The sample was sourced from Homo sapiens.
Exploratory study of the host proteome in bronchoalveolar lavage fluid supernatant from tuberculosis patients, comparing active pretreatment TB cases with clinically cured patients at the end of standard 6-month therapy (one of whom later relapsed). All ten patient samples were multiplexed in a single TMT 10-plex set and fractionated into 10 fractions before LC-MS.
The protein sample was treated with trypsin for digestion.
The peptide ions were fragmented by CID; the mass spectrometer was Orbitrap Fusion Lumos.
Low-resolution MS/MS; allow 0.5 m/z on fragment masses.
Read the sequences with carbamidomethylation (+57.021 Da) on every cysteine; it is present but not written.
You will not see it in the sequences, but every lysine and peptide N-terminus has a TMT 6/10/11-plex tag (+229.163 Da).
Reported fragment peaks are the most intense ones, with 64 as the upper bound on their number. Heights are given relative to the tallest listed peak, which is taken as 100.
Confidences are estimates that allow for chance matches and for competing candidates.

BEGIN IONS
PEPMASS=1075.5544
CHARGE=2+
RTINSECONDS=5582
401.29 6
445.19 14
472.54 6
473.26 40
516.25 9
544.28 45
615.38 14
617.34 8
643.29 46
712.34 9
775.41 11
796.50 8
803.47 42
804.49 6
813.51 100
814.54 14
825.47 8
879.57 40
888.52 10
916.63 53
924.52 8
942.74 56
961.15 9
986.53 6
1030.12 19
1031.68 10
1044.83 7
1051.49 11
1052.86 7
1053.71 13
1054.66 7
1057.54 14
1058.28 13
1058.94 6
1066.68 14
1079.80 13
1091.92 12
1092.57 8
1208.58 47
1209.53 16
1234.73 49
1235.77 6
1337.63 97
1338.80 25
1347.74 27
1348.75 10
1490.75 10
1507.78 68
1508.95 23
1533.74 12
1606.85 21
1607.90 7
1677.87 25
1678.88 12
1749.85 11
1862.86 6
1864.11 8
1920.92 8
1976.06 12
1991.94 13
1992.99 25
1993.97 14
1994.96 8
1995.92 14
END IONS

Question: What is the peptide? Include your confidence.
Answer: GGEAVCLYEEPVSELLR - high, 99%

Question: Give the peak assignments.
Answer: y3 (401.29) | a3 (445.19) | b3 (473.26) | a4 (516.25) | b4 (544.28) | a5 (615.38) | y5 (617.34) | b5 (643.29) | a6 (775.41) | y7-17 (796.50) | b6 (803.47) | b6+i (804.49) | y7 (813.51) | y7+i (814.54) | a7 (888.52) | b7 (916.63) | y8-18 (924.52) | y8 (942.74) | p-18^2 (1066.68) | b9 (1208.58) | b9+i (1209.53) | y10 (1234.73) | y10+i (1235.77) | b10 (1337.63) | b10+i (1338.80) | y11 (1347.74) | y11+i (1348.75) | y12-17 (1490.75) | y12 (1507.78) | y12+i (1508.95) | b12 (1533.74) | y13 (1606.85) | y13+i (1607.90) | y14 (1677.87) | y14+i (1678.88) | b14 (1749.85) | b15 (1862.86) | y16 (1864.11) | b16 (1976.06)

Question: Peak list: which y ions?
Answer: y3, y5, y7, y8, y10, y11, y12, y13, y14 and y16.